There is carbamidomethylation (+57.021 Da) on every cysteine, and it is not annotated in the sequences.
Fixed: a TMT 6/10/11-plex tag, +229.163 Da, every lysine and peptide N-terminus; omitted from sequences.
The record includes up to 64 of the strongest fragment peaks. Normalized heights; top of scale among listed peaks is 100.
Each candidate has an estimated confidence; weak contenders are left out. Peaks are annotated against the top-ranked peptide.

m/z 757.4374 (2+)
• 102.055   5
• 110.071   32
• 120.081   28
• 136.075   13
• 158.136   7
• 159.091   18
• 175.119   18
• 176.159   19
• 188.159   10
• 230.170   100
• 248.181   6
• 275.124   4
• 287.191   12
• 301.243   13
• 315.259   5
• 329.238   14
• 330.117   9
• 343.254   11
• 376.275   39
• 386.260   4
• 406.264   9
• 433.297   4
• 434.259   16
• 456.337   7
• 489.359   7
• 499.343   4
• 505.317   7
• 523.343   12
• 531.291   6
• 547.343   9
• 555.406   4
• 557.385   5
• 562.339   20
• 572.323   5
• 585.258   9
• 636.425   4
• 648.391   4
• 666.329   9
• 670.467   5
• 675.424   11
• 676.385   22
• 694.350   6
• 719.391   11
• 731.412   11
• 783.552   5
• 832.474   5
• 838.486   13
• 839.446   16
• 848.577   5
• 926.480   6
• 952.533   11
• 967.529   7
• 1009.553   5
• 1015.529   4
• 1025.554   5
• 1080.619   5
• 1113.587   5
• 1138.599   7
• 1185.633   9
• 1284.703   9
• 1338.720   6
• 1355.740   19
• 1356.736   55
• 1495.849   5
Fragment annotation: y1 +K (376.275) | y2 +E (505.317) | y3 +G (562.339) | y4 +L (675.424) | y5 +Y (838.486) | y6 +E (967.529) | y7 +L (1080.619) | b1 +G (287.191) | b2 +F (434.259) | b3 +L (547.343) | b4 +E (676.385) | b5 +Y (839.446) | b6 +L (952.533) | b7 +G (1009.553) | b8 +E (1138.599) | a2 (406.264) | a4 (648.391) | imm(E) (102.055) | imm(F) (120.081) | imm(Y) (136.075) | tag ion (230.170)
Top hit: GFLEYLGEK (firm)
Calculated monoisotopic mass: 1512.8594 Da
Explained intensity: 47%
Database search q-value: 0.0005
Organism: Nematostella vectensis
Order taken from the database: none

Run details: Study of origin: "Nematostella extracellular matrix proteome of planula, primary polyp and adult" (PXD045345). Origin (species): Nematostella vectensis. Experimental condition: material: decellularized mesoglea (extracellular matrix). The enzyme used for digestion was trypsin. What were the spectra measured on? Q Exactive.